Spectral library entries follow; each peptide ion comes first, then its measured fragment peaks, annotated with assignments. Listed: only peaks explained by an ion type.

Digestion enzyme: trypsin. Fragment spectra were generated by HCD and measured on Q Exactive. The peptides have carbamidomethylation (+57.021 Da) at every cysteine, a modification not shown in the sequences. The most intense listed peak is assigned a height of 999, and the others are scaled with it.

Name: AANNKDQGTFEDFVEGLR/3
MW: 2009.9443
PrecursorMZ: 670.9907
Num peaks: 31
143.082 182 b2
158.092 112 y1-17
175.119 296 y1
221.129 132 internal-TF-28
229.094 68 internal-NN
235.108 90 internal-DF-28
245.077 69 internal-ED
249.123 159 internal-TF
263.103 83 internal-DF
277.119 188 internal-FE
328.199 69 y3-17
345.225 689 y3
371.170 85 b4
392.146 177 internal-FED
441.707 75 b9-18^2
450.713 71 b9^2
456.256 70 y4-18
474.268 827 y4
573.336 771 y5
614.291 128 b6
720.404 776 y6
782.344 82 b8-17
799.373 110 b8
835.433 999 y7
882.410 169 b9-18
900.415 136 b9
946.458 146 y8-18
964.476 738 y8
1111.541 422 y9
1269.607 75 y11
1291.553 70 b12
Reliability: 99%

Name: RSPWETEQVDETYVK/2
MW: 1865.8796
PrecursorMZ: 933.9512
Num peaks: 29
129.103 502 y1-18
130.087 352 y1-17
136.076 999 imm Y
147.113 714 y1
244.140 201 b2
246.181 653 y2
409.245 364 y3
510.294 248 y4
614.784 150 b10^2
639.334 228 y5
656.314 400 b5
679.305 176 b11^2
720.826 345 b12-18^2
729.830 234 b12^2
886.399 337 b7
924.937 276 prec-18^2
1014.466 341 b8
1113.534 465 b9
1211.580 525 y10
1228.566 542 b10
1357.597 323 b11
1440.653 372 b12-18
1441.635 214 b12-17
1458.664 474 b12
1593.720 386 a13
1621.704 433 b13
1692.793 217 y14-18
1693.773 181 y14-17
1720.772 236 b14
Reliability: 99%

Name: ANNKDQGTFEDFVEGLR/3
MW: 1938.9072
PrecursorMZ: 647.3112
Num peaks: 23
158.092 131 a2
169.060 175 b2-17
175.119 365 y1
186.087 277 b2
245.077 104 internal-ED
249.124 152 internal-TF
277.119 156 internal-FE
345.224 610 y3
392.146 169 internal-FED
406.191 111 b8-18^2
474.268 992 y4
543.254 135 b5
573.335 816 y5
671.315 123 b6
720.405 829 y6
811.372 130 b8-18
812.361 115 b8-17
829.383 135 b8
835.433 999 y7
946.467 201 y8-18
964.473 658 y8
1111.545 314 y9
1220.515 115 b11
Reliability: 99%

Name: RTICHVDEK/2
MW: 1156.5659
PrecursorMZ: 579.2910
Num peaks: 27
84.082 392 imm K-17
110.072 848 imm H
129.102 613 y1-18
130.086 238 y1-17
147.113 479 y1
258.145 693 y2-18
276.156 614 y2
334.669 424 b5^2
343.246 76 a3
371.242 66 b3
384.204 163 b6^2
391.182 487 y3
433.208 91 b7-17^2
441.717 999 b7^2
490.251 152 y4
506.239 329 b8^2
531.271 326 b4
570.289 191 prec-18^2
570.779 140 prec-17^2
627.307 70 y5
640.336 149 a5
651.300 85 b5-17
668.330 461 b5
739.404 392 a6
767.395 289 b6
865.399 99 b7-17
882.425 869 b7
Reliability: 99%